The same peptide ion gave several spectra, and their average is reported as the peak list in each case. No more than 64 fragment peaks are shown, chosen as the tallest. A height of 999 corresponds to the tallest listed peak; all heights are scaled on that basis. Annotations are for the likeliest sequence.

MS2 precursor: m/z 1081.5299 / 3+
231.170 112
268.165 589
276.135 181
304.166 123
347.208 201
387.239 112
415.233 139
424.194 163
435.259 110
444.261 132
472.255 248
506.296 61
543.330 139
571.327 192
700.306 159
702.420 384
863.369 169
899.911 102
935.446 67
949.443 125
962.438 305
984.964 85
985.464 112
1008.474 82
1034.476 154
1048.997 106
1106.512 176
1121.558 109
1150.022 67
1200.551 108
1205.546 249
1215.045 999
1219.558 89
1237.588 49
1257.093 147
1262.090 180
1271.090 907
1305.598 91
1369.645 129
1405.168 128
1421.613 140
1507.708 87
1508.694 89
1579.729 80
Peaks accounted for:
y2 231.170
y4 435.259
y5 506.296
y7 702.420
b5 424.194
b7 700.306
b8 863.369
b9 962.438
b14 1305.598
b19++ 899.911
b20++ 949.443
b21++ 984.964
b22++ 1048.997
b23++ 1106.512
b24++ 1150.022
b26++ 1271.090
b13-H2O 1200.551
b25-H2O++ 1205.546
b26-H2O++ 1262.090
int PVA 268.165
int AFG 276.135
int FGV 304.166
int PVAF 415.233
int PVAFG 472.255
int PVAFGV 571.327
b21++ 13C 985.464
Plausible peptides:
- GGTAHFEYVAGGASN[Deamidated]GLAHVAQDSEIPVAFGVL (prob. 0.90)
Bond coverage: 15 of 32
Protein match: 6,7-dimethyl-8-ribityllumazine synthase (ribE, P61714)
Position in protein: 85-117
Taxon: Escherichia coli
Residues the ladder does not order: G1-H5, F6-E7, A10-S14, N15-H19, E25-I26, P27-V28, F30-G31, V32-L33

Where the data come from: The biological material was derived from Escherichia coli. Which fragmentation method? HCD.